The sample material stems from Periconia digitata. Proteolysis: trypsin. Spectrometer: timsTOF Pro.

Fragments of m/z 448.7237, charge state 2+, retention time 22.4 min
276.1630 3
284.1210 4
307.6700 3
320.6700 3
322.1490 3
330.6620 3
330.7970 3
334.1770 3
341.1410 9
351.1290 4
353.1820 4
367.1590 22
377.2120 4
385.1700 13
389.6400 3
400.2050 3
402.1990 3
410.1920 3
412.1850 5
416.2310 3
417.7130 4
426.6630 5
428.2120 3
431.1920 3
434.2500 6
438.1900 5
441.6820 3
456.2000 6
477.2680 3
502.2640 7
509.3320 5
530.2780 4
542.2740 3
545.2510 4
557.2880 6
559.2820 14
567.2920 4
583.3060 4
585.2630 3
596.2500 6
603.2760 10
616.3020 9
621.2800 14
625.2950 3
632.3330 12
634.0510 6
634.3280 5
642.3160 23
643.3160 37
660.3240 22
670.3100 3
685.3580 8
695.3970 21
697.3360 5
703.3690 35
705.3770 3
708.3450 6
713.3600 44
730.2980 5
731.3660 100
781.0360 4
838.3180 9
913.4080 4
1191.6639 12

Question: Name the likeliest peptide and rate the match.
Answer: {"KFPEGTAF": "98%"}

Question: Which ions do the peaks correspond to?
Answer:
  621.2800 y6
  276.1630 b2
  502.2640 b4
  559.2820 b5
  660.3240 b6
  330.6620 b6^2+
  731.3660 b7
  603.2760 y6-H2O
  642.3160 b6-H2O
  322.1490 b6-NH3^2+
  713.3600 b7-H2O
  632.3330 a6
  703.3690 a7
  284.1210 int(PEG)
  385.1700 int(PEGT)